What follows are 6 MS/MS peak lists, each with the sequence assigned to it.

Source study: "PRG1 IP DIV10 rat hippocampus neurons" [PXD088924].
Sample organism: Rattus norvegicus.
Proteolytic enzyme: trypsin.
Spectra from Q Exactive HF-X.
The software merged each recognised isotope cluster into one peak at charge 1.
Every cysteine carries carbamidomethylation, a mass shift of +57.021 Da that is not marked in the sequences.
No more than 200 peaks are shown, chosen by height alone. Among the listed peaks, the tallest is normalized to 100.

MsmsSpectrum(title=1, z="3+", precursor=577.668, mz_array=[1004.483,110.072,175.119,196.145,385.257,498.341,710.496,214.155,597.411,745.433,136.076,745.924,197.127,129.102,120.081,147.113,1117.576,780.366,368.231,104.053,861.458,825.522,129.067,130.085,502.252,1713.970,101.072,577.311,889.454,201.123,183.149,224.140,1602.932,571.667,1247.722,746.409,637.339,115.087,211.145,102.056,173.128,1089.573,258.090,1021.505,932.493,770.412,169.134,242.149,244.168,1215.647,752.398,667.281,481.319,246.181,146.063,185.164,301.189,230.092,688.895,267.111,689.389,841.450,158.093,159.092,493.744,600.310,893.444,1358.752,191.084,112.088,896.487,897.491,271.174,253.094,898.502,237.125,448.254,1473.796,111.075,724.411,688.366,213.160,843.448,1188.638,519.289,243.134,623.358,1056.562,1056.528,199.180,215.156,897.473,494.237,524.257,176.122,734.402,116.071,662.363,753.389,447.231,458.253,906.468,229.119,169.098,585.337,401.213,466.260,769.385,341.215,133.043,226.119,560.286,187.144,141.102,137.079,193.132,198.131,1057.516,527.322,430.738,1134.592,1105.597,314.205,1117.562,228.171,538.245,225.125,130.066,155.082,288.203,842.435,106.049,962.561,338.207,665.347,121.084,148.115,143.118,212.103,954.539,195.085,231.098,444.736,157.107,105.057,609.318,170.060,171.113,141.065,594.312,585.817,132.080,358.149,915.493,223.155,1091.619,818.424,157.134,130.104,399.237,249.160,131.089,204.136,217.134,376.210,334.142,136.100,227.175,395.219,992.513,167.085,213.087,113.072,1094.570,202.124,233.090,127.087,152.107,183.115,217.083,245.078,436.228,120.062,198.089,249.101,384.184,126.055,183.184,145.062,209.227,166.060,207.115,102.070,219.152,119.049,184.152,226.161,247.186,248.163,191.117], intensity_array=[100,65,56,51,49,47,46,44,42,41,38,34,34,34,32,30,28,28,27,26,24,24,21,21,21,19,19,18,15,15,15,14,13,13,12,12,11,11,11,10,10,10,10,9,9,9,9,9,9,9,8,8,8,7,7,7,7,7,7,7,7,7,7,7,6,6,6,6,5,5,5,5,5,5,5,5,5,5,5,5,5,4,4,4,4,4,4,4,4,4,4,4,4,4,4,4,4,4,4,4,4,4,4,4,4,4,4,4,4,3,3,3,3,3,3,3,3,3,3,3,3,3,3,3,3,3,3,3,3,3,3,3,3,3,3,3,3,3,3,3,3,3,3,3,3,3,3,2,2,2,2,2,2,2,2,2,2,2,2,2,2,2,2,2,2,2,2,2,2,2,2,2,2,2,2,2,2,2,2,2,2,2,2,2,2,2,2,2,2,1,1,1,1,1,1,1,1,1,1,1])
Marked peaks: b8-NH3 (1004.48); Imm-H (110.07); y1 (175.12); y3 (385.26); y4 (498.34); y6 (710.50); a2 (214.16); y5 (597.41); y12++ (745.43); b9-NH3 (1117.58); y3-NH3 (368.23); y7 (825.52); b8-H2O++ (502.25); a1 (101.07); b7-NH3 (889.45); int. DL-CO (201.12); int. LP-CO (183.15); b2-H2O (224.14); y13 (1602.93); p-H2O+++ (571.67); y10 (1247.72); int. LP (211.15); Imm-E (102.06); b8 (1021.51); b2 (242.15); b10-H2O (1215.65); b6-NH3 (752.40); y4-NH3 (481.32); int. LV-CO (185.16); y11++ (688.90); int. EH (267.11); y1-NH3 (158.09); y11-H2O (1358.75); Imm-R-NH3 (112.09); y2-NH3 (271.17); int. HD (253.09); Imm-H 13C (111.08); int. LV (213.16); int. LE (243.13); b5-NH3 (623.36); int. IL-CO (199.18); a2 13C (215.16); y1 13C (176.12); b7 (906.47); int. DL (229.12); b4-H2O (466.26); y3++ (193.13); b9 (1134.59); b2-NH3 (225.13); y2 (288.20); b3-NH3 (338.21); b7-H2O++ (444.74); y9 (1091.62); int. LER (399.24); b6-H2O++ (376.21); int. IL (227.18); int. DL-CO 13C (202.12); int. EH-H2O (249.10); int. LP-CO 13C (184.15)
First choice: QILEREHDLVLPIR, 0.99
Calculated mass: 1729.9839 Da

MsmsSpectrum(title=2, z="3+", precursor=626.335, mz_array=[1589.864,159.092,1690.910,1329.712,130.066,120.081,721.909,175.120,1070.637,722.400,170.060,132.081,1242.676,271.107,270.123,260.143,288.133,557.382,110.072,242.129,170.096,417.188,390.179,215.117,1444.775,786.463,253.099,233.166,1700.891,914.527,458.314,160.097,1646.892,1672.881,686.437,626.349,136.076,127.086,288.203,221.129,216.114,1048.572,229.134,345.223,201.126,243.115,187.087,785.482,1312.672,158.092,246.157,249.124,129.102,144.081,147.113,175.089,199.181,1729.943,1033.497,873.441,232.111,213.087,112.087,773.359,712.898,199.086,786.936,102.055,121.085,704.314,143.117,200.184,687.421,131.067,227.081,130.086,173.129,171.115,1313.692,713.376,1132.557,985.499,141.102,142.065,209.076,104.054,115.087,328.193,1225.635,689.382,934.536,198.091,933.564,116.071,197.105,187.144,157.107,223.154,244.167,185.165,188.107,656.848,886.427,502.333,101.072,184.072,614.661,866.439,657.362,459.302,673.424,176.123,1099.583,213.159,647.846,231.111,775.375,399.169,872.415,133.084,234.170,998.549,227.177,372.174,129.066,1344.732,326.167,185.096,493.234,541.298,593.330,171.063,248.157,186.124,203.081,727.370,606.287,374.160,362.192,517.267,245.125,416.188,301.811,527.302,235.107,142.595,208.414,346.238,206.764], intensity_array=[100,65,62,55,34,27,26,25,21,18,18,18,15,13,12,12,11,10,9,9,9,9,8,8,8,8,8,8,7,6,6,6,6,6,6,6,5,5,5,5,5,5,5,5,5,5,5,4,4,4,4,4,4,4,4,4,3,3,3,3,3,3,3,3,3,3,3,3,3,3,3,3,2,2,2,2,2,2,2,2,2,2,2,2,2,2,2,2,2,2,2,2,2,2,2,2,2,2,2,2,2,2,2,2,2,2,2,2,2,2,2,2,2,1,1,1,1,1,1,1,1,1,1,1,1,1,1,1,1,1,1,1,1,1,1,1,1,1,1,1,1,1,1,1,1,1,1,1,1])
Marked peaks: y14 (1589.86); Imm-W (159.09); y15 (1690.91); y12 (1329.71); Imm-F (120.08); y13++ (721.91); y1 (175.12); y9 (1070.64); y11 (1242.68); b2-H2O (270.12); a2 (260.14); b2 (288.13); y5 (557.38); b3-H2O (417.19); y8 (914.53); y4 (458.31); Imm-W 13C (160.10); y15-H2O (1672.88); int. TF-CO (221.13); y3 (345.22); y7 (785.48); y12-NH3 (1312.67); y1-NH3 (158.09); y2 (246.16); int. TF (249.12); Imm-R-NH3 (112.09); y13-H2O++ (712.90); y14-NH3++ (786.94); Imm-E (102.06); Imm-F 13C (121.09); y13-NH3++ (713.38); y3-NH3 (328.19); y11-NH3 (1225.64); y1-H2O (157.11); int. VL-CO (185.17); y12-NH3++ (656.85); y1 13C (176.12); int. VL (213.16); int. TF-H2O (231.11); y10++ (593.33); int. SGDR (416.19); y9-NH3++ (527.30)
First choice: WTFLSGDREVEVLVAR, 0.99
Calculated mass: 1875.9843 Da

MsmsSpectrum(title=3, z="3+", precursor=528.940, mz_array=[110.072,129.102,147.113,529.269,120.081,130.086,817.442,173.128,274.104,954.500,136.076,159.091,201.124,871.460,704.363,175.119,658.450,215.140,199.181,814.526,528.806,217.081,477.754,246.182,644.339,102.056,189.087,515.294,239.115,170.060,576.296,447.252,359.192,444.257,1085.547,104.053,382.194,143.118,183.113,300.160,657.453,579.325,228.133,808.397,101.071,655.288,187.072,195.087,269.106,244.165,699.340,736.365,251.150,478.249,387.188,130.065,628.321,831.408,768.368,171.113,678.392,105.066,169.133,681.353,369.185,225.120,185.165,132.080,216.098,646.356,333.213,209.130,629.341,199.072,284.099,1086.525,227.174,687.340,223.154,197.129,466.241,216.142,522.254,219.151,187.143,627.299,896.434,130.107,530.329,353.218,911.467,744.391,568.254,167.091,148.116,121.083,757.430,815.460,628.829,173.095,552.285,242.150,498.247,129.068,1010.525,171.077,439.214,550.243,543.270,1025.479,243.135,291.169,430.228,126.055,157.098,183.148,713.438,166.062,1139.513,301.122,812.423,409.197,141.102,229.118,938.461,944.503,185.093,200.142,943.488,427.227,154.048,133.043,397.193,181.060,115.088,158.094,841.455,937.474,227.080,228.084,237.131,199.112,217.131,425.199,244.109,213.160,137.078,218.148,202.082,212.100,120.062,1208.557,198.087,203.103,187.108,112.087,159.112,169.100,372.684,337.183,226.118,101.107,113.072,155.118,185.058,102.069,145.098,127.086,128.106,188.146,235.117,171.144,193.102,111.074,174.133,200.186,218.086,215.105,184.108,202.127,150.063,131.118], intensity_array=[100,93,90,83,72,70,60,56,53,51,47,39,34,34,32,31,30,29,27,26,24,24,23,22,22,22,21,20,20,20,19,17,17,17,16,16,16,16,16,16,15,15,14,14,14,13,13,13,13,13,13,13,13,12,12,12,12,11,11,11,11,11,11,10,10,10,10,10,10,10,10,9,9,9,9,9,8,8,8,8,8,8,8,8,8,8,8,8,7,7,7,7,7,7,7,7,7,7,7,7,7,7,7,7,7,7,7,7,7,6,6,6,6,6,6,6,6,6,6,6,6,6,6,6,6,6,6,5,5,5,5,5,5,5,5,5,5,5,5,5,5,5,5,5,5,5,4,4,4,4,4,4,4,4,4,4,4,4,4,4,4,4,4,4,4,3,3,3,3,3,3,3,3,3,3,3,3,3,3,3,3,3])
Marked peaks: Imm-H (110.07); y1-H2O (129.10); y1 (147.11); y1-NH3 (130.09); y7 (817.44); a2 (173.13); int. SEG (274.10); y8 (954.50); b2 (201.12); y6 (704.36); y8++ (477.75); y2 (246.18); Imm-E (102.06); y5 (576.30); y4 (447.25); a4 (359.19); y9 (1085.55); Imm-M (104.05); int. LMH (382.19); b2-H2O (183.11); Imm-Q (101.07); y13++ (736.37); b4 (387.19); y11++ (628.32); b7 (768.37); y3 (333.21); y6-NH3 (687.34); y1-H2O 13C (130.11); y1 13C (148.12); int. GLMH (439.21); y9++ (543.27); y4-NH3 (430.23); y8-NH3 (937.47); Imm-K (101.11); Imm-H 13C (111.07); a2 13C (174.13); b2 13C (202.13)
First choice: ISEGLMHLQENSVK, 0.99
Calculated mass: 1583.7977 Da

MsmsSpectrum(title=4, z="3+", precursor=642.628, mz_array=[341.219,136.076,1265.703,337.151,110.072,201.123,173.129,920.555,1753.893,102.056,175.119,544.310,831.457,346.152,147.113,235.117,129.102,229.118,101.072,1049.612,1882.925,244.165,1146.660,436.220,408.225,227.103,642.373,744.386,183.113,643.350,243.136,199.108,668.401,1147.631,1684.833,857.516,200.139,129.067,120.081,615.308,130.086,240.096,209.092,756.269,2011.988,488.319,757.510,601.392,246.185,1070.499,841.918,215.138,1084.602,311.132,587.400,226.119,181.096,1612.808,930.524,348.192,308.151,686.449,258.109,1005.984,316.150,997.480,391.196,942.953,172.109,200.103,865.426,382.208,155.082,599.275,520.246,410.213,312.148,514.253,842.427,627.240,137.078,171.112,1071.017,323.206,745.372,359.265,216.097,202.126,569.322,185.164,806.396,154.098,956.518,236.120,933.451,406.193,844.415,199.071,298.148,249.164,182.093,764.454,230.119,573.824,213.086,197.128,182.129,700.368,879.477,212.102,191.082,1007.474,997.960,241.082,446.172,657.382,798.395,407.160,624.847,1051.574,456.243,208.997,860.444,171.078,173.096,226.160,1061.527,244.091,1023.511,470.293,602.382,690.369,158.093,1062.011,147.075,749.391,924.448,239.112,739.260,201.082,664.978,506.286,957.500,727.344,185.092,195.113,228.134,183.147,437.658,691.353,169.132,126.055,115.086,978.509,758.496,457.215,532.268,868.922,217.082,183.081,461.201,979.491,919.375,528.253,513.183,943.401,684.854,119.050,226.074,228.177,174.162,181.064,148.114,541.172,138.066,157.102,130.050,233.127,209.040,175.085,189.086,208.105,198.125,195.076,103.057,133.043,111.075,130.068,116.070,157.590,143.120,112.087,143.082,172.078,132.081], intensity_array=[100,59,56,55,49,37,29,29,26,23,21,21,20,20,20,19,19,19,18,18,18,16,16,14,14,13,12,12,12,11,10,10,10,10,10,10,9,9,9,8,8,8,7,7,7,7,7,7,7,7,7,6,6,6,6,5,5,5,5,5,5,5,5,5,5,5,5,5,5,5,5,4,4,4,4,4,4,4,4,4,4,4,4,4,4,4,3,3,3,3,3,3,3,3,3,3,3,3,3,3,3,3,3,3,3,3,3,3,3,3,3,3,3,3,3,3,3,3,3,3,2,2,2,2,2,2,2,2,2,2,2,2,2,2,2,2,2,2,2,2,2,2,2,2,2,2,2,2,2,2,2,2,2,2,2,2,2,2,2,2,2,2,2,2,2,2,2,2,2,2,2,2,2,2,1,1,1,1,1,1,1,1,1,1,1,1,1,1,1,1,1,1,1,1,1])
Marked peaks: Imm-Y (136.08); Imm-H (110.07); Imm-E (102.06); y1 (147.11); y1-H2O (129.10); y1-NH3 (130.09); b6 (756.27); y5 (601.39); y2 (246.19); b5 (627.24); Imm-Y 13C (137.08); y3 (359.27); b2 (216.10); b2-NH3 (199.07); y6 (764.45); y4-H2O (470.29); b4 (513.18); y1 13C (148.11); Imm-C(cam) (133.04); Imm-H 13C (111.08)
First choice: TNCHNEYENYIEIVK, 0.99
Calculated mass: 1924.8625 Da

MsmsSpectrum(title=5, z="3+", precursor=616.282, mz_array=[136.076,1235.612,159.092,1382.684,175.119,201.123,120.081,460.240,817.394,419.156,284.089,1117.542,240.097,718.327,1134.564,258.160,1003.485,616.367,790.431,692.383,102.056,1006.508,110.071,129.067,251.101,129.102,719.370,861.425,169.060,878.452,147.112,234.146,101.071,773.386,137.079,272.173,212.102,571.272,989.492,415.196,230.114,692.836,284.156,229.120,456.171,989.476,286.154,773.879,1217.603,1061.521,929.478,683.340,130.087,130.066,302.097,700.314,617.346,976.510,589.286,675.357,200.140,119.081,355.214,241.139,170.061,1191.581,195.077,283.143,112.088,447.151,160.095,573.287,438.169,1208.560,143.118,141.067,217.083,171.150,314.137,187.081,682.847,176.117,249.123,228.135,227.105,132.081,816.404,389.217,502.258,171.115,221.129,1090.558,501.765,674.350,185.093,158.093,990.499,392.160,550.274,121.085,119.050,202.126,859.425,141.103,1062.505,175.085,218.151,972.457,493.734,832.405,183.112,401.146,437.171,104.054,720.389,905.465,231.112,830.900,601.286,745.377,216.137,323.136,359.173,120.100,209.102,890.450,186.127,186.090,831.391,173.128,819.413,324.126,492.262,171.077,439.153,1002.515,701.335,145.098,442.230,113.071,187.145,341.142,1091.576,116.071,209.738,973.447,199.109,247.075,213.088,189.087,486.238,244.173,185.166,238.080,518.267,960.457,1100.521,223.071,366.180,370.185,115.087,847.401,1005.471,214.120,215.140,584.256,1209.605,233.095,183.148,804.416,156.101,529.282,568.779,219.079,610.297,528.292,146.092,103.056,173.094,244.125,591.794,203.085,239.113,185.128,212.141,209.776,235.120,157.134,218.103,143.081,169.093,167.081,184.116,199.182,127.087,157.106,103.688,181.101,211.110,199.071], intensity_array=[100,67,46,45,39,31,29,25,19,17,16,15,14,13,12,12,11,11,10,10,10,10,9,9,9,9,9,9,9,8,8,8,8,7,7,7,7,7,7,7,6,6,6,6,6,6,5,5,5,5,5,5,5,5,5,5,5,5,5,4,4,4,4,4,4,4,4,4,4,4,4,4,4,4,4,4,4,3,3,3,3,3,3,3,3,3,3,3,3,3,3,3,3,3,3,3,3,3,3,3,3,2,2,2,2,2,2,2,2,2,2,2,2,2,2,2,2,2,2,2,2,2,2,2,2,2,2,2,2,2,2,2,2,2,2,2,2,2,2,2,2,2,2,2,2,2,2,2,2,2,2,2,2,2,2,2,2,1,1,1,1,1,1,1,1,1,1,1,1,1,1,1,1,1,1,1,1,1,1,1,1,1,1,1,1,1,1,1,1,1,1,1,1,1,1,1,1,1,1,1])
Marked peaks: Imm-Y (136.08); y10 (1235.61); y11 (1382.68); y1 (175.12); Imm-F (120.08); b3-H2O (284.09); y9-NH3 (1117.54); y9 (1134.56); y5 (692.38); a1 (102.06); y8 (1006.51); y7-NH3 (861.43); b2-H2O (169.06); y7 (878.45); Imm-Q (101.07); y12++ (773.39); Imm-Y 13C (137.08); int. TQ-H2O (212.10); int. TQQG (415.20); int. TQ (230.11); y8-NH3 (989.48); y10-H2O (1217.60); y11-NH3++ (683.34); b3 (302.10); y5-NH3 (675.36); Imm-R-NH3 (112.09); b4-H2O (447.15); y11-H2O++ (682.85); int. FT (249.12); y3 (389.22); int. FT-CO (221.13); y1-NH3 (158.09); Imm-F 13C (121.09); int. FT-H2O (231.11); y13++ (830.90); y4-NH3 (528.29)
First choice: EGDYFTQQGEFRVDR, 0.99
Calculated mass: 1845.8282 Da

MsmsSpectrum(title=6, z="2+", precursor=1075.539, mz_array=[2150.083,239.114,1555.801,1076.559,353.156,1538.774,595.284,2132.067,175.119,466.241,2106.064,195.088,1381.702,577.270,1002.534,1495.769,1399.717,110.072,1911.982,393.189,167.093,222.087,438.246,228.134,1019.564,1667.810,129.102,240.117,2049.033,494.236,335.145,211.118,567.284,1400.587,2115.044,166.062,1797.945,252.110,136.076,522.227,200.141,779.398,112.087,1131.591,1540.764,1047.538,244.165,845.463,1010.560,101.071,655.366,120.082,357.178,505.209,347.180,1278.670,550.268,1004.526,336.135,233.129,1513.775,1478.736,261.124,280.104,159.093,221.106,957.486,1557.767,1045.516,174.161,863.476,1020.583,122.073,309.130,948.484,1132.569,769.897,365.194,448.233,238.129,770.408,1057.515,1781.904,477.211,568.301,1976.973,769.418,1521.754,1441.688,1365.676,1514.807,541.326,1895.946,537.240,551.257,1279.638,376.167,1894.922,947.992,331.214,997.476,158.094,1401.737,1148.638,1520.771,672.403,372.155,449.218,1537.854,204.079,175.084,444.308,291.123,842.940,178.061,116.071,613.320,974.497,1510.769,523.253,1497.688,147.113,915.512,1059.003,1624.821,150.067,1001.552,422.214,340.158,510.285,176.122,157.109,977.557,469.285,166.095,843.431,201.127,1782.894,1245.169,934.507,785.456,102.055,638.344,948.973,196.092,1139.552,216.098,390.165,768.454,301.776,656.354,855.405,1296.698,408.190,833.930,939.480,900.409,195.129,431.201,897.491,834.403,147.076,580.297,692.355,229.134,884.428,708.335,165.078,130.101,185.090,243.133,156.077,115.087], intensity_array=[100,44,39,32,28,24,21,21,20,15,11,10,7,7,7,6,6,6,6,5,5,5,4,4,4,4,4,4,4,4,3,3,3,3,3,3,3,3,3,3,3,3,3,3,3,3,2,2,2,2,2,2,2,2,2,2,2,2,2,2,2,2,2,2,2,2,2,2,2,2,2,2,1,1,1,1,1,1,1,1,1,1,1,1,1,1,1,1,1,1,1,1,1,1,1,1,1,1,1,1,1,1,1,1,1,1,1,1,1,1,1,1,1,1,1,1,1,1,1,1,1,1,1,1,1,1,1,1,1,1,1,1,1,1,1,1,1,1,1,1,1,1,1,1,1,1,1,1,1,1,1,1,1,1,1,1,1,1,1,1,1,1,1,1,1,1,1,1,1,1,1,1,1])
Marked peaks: p (2150.08); b2 (239.11); y12 (1555.80); b3 (353.16); y12-NH3 (1538.77); b5 (595.28); y1 (175.12); b4 (466.24); b5-H2O (577.27); Imm-H (110.07); y15 (1911.98); a4 (438.25); int. NL (228.13); y8 (1019.56); y13-NH3 (1667.81); b2 13C (240.12); y16 (2049.03); int. HNLE (494.24); b3-H2O (335.15); a2 (211.12); y14 (1797.95); int. HN (252.11); Imm-Y (136.08); int. NL-CO (200.14); Imm-R-NH3 (112.09); y9-NH3 (1131.59); y5-NH3 (655.37); Imm-F (120.08); int. NLE (357.18); y10-NH3 (1278.67); b3-NH3 (336.14); int. PY-CO (233.13); int. PY (261.12); b2-H2O (221.11); y12-NH3++ (769.90); int. HNL (365.19); b4-H2O (448.23); y4-NH3 (541.33); y15-NH3 (1894.92); y1-NH3 (158.09); int. EPY-H2O (372.16); b4-NH3 (449.22); y3 (444.31); y7-NH3 (915.51); y8-H2O (1001.55); y8++ (510.29); y1 13C (176.12); y1-H2O (157.11); Imm-E (102.06); int. EPY (390.17); y6-NH3 (768.45); b7 (855.41); int. PYF (408.19); y13-H2O++ (833.93); y13-NH3++ (834.40); int. LE (243.13)
First choice: THNLEPYFESFINNLRR, 0.99
Calculated mass: 2149.0705 Da